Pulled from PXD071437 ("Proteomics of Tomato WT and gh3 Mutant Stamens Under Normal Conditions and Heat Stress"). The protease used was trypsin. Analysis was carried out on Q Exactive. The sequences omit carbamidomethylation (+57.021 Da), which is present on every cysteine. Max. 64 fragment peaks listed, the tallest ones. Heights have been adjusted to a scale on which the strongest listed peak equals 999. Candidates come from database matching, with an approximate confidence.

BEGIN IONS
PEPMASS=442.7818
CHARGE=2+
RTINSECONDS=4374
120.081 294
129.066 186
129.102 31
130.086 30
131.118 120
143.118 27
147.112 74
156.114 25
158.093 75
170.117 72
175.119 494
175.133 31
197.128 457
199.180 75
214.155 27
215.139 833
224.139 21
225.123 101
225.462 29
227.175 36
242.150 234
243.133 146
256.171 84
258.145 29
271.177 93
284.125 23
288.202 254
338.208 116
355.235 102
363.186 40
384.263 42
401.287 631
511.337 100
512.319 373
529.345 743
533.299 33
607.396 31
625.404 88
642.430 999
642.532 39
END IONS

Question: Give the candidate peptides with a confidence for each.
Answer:
  EILQLLR: confident, 98%

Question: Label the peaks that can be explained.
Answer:
- y1-NH3, 158.093
- y1, 175.119
- internal-IL-CO, 199.180
- internal-LQ-CO, 214.155
- a2, 215.139
- b2-H2O, 225.123
- internal-IL, 227.175
- internal-LQ, 242.150
- b2, 243.133
- y2-NH3, 271.177
- y2, 288.202
- b3-H2O, 338.208
- internal-ILQ, 355.235
- y3-NH3, 384.263
- y3, 401.287
- y4-H2O, 511.337
- y4-NH3, 512.319
- y4, 529.345
- y5-NH3, 625.404
- y5, 642.430